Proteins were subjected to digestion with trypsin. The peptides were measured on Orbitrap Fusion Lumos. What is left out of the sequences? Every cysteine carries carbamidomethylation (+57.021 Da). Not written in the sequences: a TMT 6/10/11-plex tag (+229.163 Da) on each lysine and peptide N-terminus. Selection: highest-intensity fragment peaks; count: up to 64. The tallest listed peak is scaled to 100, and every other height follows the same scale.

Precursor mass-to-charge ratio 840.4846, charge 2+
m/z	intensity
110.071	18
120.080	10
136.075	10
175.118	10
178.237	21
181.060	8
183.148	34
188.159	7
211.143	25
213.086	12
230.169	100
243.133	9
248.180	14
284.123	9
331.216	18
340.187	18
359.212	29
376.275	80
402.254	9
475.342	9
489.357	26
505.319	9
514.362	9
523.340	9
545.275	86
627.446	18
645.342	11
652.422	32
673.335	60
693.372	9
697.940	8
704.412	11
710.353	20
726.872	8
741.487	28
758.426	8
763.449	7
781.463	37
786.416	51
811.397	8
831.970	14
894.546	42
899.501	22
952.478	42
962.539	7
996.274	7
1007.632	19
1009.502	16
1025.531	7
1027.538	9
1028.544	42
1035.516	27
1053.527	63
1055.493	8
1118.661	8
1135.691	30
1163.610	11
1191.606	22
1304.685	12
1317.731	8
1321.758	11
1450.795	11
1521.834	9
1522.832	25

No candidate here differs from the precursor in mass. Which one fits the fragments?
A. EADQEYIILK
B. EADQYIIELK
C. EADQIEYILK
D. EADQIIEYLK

Chosen: D (EADQIIEYLK). The counts of b and y ions that match are 10 for A, 10 for B, 12 for C and 16 for D.

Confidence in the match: 99%
Labelled peaks: imm Y at 136.08, cleaved tag at 230.17, internal IE at 243.13, a1 at 331.22, b1 at 359.21, y1 at 376.28, a2 at 402.25, y2 at 489.36, b3 at 545.28, a4 at 645.34, y3 at 652.42, b4 at 673.34, a5 at 758.43, y4-H2O at 763.45, y4 at 781.46, b5 at 786.42, parent-NH3(2+) at 831.97, y5 at 894.55, b6 at 899.50, y6 at 1007.63, b7 at 1028.54, y7-NH3 at 1118.66, y7 at 1135.69, a8 at 1163.61, b8 at 1191.61, b9 at 1304.69, y9 at 1321.76